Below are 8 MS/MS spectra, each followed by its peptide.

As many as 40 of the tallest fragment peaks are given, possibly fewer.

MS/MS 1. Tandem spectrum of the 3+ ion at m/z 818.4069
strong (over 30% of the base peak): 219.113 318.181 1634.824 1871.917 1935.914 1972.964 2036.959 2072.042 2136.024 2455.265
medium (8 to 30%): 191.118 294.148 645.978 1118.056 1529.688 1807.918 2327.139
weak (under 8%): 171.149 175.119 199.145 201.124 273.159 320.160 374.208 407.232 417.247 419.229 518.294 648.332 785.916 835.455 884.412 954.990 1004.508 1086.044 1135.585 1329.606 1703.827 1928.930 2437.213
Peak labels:
- y2 +M(+15.99)K, 294.148
- y3 +I, 407.232
- y16 2+, 884.412
- y18 +PA, 1935.914
- y19 +T, 2036.959
- y20 +V, 2136.024
- y21 2+ +V, 1118.056
- b2 +AF, 219.113
- b3 +V, 318.181
- b4 +V, 417.247
- b5 +T, 518.294
- y16-CH4SO, 1703.827
- y18-CH4SO, 1871.917
- y19-CH4SO, 1972.964
- y20-CH4SO, 2072.042
- a2, 191.118
- VV-CO internal, 171.149
- VV internal, 199.145
- VT internal, 201.124
Possible sequences:
1) AFVVTPASM(+15.99)SSRPDAEIAAEIM(+15.99)K (good, 90%)
Share of listed intensity explained: 69%

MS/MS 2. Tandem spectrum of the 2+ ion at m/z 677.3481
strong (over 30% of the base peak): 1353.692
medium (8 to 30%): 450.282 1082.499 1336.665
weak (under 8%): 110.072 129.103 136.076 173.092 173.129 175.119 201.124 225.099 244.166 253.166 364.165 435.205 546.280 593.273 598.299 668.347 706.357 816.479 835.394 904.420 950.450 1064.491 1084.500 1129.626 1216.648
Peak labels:
- y1 +R, 175.119
- y3 +KF, 450.282
- y8, 1084.500
- b7, 904.420
- b2-NH3, 253.166
- prec-H2O 2+, 668.347
- prec, 1353.692
Possible sequences:
1) LRENFEDKFR (good, 90%)
Share of listed intensity explained: 63%

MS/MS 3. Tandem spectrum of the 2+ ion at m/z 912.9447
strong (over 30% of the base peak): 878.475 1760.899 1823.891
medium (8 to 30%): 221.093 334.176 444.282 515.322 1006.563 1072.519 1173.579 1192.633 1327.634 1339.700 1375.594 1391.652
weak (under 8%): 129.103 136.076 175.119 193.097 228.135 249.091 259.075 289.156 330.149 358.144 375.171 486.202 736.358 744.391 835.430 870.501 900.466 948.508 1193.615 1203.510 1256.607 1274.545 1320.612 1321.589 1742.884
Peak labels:
- y1 +R, 175.119
- y8, 878.475
- y9 +K, 1006.563
- y11 +GE, 1192.633
- y12 +F, 1339.700
- b2 +(-17.03)-QM(+15.99), 259.075
- b3 +V, 358.144
- b4 +Q, 486.202
- a3, 330.149
- M(+15.99)VQ internal, 375.171
Possible sequences:
1) (-17.03)-QM(+15.99)VQFGEKPSTGTLFR (good, 90%)
Share of listed intensity explained: 21%

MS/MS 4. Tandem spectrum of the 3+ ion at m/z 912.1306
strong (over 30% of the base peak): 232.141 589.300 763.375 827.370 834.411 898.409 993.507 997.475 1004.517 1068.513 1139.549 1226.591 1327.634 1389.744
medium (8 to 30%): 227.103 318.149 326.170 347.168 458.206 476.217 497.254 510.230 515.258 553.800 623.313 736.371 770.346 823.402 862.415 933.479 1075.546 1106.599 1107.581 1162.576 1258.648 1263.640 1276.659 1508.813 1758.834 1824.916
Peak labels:
- y2 +GR, 232.141
- y3 +D, 347.168
- y4 +Y, 510.230
- y5 +L, 623.313
- y6 +M(+15.99), 770.346
- y7 +G, 827.370
- y8 +A, 898.409
- y9 +V, 997.475
- y10 +A, 1068.513
- y11 +A, 1139.549
- y12 +S, 1226.591
- y13 +T, 1327.634
- b3 +VAM(+15.99), 318.149
- b5 +SA, 476.217
- b6 +L, 589.300
- b7 +F, 736.371
- b8 +S, 823.402
- b10 +GI, 993.507
- b11 +L, 1106.599
- b15, 1508.813
- y7-CH4SO, 763.375
- y8-CH4SO, 834.411
- y9-CH4SO, 933.479
- y10-CH4SO, 1004.517
- y11-CH4SO, 1075.546
- y13-CH4SO, 1263.640
- b5-H2O, 458.206
- b9-H2O, 862.415
- b13-H2O, 1276.659
- b14-H2O, 1389.744
Possible sequences:
1) VAM(+15.99)SALFSGILSTLTSAAVAGM(+15.99)LYDGR (firm, 99%)
Share of listed intensity explained: 86%

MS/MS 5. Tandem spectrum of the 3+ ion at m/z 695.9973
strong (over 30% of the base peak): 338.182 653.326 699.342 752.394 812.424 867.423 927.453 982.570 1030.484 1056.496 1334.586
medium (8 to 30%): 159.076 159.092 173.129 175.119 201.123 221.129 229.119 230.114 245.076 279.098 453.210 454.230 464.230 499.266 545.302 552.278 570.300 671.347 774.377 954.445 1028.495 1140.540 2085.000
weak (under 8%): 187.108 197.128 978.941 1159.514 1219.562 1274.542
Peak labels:
- y1 +R, 175.119
- y2 +Y, 338.182
- y3 +D, 453.210
- y4 +V, 552.278
- y5 +T, 653.326
- y6 +V, 752.394
- y7 +D, 867.423
- y8 +Y, 1030.484
- b4, 499.266
- b5 +A, 570.300
- b6 +E, 699.342
- b7 +L, 812.424
- b8 +D, 927.453
- b8 2+, 464.230
- b9 +E, 1056.496
- b10 +Y, 1219.562
- b11 +D, 1334.586
- a6, 671.347
- a9, 1028.495
- VT-CO internal, 173.129
- VT internal, 201.123
- LD internal, 229.119
- DE internal, 245.076
- YD internal, 279.098
Possible sequences:
1) VRNEAELDEYDVTVDYR (firm, 99%)
Share of listed intensity explained: 77%

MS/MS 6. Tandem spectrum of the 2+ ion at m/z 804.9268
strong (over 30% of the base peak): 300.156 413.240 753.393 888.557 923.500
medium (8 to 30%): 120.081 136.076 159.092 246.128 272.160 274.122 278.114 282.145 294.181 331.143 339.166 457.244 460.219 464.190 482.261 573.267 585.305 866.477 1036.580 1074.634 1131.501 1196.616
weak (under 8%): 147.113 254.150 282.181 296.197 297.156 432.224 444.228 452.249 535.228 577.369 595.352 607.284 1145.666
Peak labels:
- y1 +K, 147.113
- y2 +F, 294.181
- y8, 888.557
- y9 +W, 1074.634
- y10 +A, 1145.666
- b2 +YN, 278.114
- b3 +W, 464.190
- b4 +A, 535.228
- PAI internal, 282.181
- Imm-F, 120.081
- Imm-Y, 136.076
- Imm-W, 159.092
Possible sequences:
1) YNWAWPAILTVFK (good, 90%)
Share of listed intensity explained: 22%

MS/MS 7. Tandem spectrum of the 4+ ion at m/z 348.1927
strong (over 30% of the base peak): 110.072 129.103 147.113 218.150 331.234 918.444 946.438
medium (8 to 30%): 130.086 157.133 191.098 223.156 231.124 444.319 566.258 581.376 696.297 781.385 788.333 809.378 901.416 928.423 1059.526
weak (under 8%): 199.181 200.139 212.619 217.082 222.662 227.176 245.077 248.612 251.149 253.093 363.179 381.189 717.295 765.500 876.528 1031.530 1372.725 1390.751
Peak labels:
- y1 +K, 147.113
- y2 +A, 218.150
- y3 +L, 331.234
- y4 +I, 444.319
- y4 2+, 222.662
- y5 +H, 581.376
- y7 +AL, 765.500
- b3 +DKH, 381.189
- b3 2+, 191.098
- b4 2+ +D, 248.612
- b6 +EA, 696.297
- b7 +L, 809.378
- b8 +H, 946.438
- b9 +I, 1059.526
- y1-H2O, 129.103
- y1-NH3, 130.086
- y2-H2O, 200.139
- y8-H2O, 876.528
- b3-H2O, 363.179
- b8-H2O, 928.423
- a7, 781.385
- a8, 918.444
- a9, 1031.530
- IL-CO internal, 199.181
- DE-CO internal, 217.082
- LH-CO internal, 223.156
- IL internal, 227.176
- DE internal, 245.077
- LH internal, 251.149
- HD internal, 253.093
- Imm-H, 110.072
Possible sequences:
1) DKHDEALHILAK (firm, 99%)
Share of listed intensity explained: 87%

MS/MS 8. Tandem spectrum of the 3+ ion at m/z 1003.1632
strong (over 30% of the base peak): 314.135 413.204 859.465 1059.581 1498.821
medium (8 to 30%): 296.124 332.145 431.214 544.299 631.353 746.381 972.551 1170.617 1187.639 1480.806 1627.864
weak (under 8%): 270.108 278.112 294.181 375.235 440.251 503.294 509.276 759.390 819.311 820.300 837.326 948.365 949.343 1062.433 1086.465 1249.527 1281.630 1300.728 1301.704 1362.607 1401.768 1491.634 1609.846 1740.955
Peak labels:
- y3 +SLR, 375.235
- y4 +Q, 503.294
- y5 +Q, 631.353
- y6 +D, 746.381
- y7 +L, 859.465
- y8 +I, 972.551
- y9 +S, 1059.581
- y10 +Q, 1187.639
- y11 +L, 1300.728
- y12 +T, 1401.768
- y13 +P, 1498.821
- y14 +E, 1627.864
- y15 +L, 1740.955
- b3 +(+42.01)-STT, 332.145
- b4 +V, 431.214
- b5 +I, 544.299
- b7 +NT, 759.390
- y10-NH3, 1170.617
- y13-H2O, 1480.806
- y14-H2O, 1609.846
- b3-H2O, 314.135
- b4-H2O, 413.204
- b10-H2O, 1086.465
- b11-H2O, 1249.527
- b12-H2O, 1362.607
- PTLQ internal, 440.251
Possible sequences:
1) (+42.01)-STTVINTDDDYLEPTLQSILDQQSLR (firm, 99%)
Share of listed intensity explained: 87%

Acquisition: Sample origin: Sordaria macrospora. Mycelium grown 3 d in liquid BMM; anti-TagRFP-T immunoprecipitation on Protein G Dynabeads; SDS-PAGE, lanes cut into 4 pieces, tryptic in-gel digestion, C18 StageTips; nanoLC C18 94 min gradient, Q Exactive HF, top10 HCD DDA; MaxQuant LFQ. Proteolysis was carried out with trypsin. Instrument used: Q Exactive HF. Fragments with a clear isotope pattern were recalculated as singly charged ions.